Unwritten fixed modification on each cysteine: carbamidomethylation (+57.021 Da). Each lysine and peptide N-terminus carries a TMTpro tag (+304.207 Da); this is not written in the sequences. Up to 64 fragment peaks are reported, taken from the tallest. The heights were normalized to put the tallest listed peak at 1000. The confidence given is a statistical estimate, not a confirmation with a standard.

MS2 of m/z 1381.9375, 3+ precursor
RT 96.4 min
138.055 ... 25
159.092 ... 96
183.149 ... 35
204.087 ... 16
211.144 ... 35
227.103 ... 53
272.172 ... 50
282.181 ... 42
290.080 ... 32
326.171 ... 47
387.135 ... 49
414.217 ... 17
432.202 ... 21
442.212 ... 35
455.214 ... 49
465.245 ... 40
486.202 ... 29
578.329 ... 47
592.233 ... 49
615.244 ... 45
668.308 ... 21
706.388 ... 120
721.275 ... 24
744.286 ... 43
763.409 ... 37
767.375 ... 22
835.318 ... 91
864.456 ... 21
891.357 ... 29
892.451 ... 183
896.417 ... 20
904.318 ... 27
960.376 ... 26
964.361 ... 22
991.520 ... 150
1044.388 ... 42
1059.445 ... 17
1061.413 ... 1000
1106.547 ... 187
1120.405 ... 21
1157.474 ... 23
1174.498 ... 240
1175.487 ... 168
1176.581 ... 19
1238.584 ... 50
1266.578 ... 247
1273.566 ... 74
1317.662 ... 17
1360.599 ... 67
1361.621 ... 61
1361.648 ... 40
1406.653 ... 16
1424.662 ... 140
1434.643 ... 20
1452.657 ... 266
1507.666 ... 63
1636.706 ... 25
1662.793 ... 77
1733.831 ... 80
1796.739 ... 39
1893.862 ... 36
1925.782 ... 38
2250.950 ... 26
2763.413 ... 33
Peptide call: CLQGEVDCWPLACPEVECEFSVLPENECCPR
Conf.: 0.99
PTMs: only the fixed ones; Mass error: -0.7 ppm; Matched intensity: 88%; Backbone bonds with an ion: 26 of 30; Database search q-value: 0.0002; Stretches of unproven order: P10-L11, P14-V16, P30-R31
Identified fragments:
| m/z | ion |
|---|---|
| 1061.413 | y8 |
| 1452.657 | b9 |
| 1266.578 | b8 |
| 1174.498 | y9 |
| 1106.547 | b7 |
| 892.451 | b5 |
| 991.520 | b6 |
| 1424.662 | a9 |
| 706.388 | b3 |
| 159.092 | W immonium |
| 835.318 | y6 |
| 1733.831 | b12 |
| 1662.793 | b11 |
| 1273.566 | y10 |
| 1360.599 | y11 |
| 1507.666 | y12 |
| 227.103 | internal PE |
| 272.172 | y2 |
| 1238.584 | a8 |
| 455.214 | internal PEVE |
| 592.233 | y4 |
| 387.135 | internal CPE |
| 326.171 | internal PEV |
| 578.329 | b2 |
| 615.244 | internal PEVEC |
| 744.286 | internal PEVECE |
| 1044.388 | y8-NH3 |
| 282.181 | internal PLA |
| 465.245 | b1 |
| 1796.739 | y14 |
| 1925.782 | y15 |
| 763.409 | b4 |
| 1893.862 | b13 |
| 442.212 | internal PLAC |
| 211.144 | internal PL |
| 183.149 | internal PL-CO |
| 290.080 | internal EC |
| 486.202 | internal CPEV |
| 2250.950 | y18 |
| 1636.706 | y13 |
| 721.275 | y5 |
| 1157.474 | y9-NH3 |
| 964.361 | y7 |
| 432.202 | y3 |
| 864.456 | a5 |
| 668.308 | internal PLACPE |
| 1434.643 | b9-H2O |

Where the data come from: The sample is from Rattus norvegicus. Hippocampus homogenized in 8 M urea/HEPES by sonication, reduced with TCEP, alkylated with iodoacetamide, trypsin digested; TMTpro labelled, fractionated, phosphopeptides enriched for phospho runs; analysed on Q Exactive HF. Protease used: trypsin. Mass spectrometer used: Q Exactive HF.